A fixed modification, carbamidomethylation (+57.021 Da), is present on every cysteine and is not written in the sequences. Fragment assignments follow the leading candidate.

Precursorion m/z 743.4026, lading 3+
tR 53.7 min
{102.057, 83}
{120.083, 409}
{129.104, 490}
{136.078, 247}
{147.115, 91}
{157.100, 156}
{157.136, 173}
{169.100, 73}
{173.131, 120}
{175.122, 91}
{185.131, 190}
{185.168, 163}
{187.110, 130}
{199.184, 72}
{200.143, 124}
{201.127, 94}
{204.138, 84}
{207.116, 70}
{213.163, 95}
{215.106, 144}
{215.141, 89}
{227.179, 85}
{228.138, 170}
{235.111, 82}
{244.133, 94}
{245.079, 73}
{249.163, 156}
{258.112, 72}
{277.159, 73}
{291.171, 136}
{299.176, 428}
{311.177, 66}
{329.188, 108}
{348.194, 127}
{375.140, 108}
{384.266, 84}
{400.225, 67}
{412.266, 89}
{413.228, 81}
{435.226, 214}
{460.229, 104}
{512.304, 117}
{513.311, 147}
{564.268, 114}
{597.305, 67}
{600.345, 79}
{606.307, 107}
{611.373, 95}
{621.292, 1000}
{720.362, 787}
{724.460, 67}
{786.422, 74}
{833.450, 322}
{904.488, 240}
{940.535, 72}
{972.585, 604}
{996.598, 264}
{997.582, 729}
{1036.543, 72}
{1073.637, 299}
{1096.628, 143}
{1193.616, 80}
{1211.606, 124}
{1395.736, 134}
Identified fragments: y1 at 147.115 | y2 at 204.138 | y3 at 291.171 | y4 at 348.194 | y5 at 435.226 | y6 at 564.268 | y7 at 621.292 | y8 at 720.362 | y9 at 833.450 | y10 at 904.488 | y20++ at 1036.543 | b2 at 157.100 | b3 at 244.133 | b11 at 1211.606 | b11++ at 606.307 | b13 at 1395.736 | y2-NH3 at 187.110 | b11-H2O++ at 597.305 | a2 at 129.104 | int. IV-CO at 185.168 | int. SF-CO at 207.116 | int. IV at 213.163 | int. TL at 215.141 | int. SF at 235.111 | int. LY-CO at 249.163 | int. LY at 277.159 | imm. E at 102.057 | imm. F at 120.083 | imm. Y at 136.078
Sequences that fit: {"GVSFELYKGETLAIVGESGSGK": "90%"}
Formula: C99H158N24O34
Theoretical neutral mass: 2227.1372 Da
Mass error: +21.9 ppm
Share of listed intensity explained: 53%
Cleavages seen: 13 of 21
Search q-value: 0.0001
Protein: ABC transporter ATP-binding protein (oppD, A0A1D2K3E4)
Observed mass: 2227.186 Da
Another precursor seems to contribute: ALNITPSATLVISGK [z=2] - b2 at 185.131 | b3 at 299.176 | b5 at 513.311 | y10 at 972.585 | y11 at 1073.637

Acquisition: Conditions of this sample: material: bacterial cells; medium: meat simulation medium; time: exponential growth phase. Digestion: trypsin. Spectra from Q Exactive HF-X, fragmentation method HCD.